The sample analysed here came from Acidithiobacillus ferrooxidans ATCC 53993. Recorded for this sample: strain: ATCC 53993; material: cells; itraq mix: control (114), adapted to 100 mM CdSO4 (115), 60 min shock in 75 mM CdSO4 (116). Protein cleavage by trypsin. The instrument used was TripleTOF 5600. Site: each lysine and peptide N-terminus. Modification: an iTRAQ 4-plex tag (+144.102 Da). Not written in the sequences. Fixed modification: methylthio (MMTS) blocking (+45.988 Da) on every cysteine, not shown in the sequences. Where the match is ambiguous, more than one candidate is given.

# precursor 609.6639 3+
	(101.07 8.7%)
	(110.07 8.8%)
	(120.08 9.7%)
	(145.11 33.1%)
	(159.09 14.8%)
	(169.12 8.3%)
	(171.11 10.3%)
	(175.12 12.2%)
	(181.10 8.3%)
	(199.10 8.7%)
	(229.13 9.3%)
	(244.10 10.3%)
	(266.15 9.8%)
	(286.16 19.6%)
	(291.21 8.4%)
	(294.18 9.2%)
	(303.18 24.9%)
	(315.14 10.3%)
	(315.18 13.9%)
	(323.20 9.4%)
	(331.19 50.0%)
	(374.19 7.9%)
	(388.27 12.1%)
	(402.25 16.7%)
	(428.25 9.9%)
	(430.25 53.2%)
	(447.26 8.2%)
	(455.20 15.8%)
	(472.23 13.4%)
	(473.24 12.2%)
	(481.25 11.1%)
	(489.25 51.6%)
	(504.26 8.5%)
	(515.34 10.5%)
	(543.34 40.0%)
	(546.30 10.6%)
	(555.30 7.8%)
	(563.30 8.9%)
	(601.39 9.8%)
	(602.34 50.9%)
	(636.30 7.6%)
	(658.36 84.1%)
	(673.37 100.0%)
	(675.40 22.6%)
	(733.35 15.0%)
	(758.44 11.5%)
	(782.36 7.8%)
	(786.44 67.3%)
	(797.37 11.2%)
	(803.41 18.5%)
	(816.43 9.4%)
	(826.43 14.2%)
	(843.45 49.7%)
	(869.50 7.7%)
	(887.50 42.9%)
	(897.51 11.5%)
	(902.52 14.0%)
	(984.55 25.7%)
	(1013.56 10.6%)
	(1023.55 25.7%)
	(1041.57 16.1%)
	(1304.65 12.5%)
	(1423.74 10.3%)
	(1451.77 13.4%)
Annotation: 175.12 y1 | 303.18 y3 | 489.25 y4 | 602.34 y5 | 673.37 y6 | 786.44 y7 | 887.50 y8 | 984.55 y9 | 1041.57 y10 | 331.19 b1 | 430.25 b2 | 543.34 b3 | 658.36 b4 | 843.45 b6 | 229.13 y2-NH3 | 472.23 y4-NH3 | 869.50 y8-H2O | 826.43 b6-NH3 | 1023.55 b8-H2O | 515.34 a3 | 315.14 internal WGA | 101.07 Imm-Q | 159.09 Imm-W | 145.11 cleaved tag
Likeliest peptide: WVLDQGPTIALWGAR
Probability: 99%
PTMs: only the fixed ones
Precursor mass error: -14.3 ppm
Cleavages seen: 13 of 14
Source protein: Aldo/keto reductase (DN052_13790, A0A2W1KC93)
Organism: Acidithiobacillus ferrooxidans
Observed mass: 1825.970 Da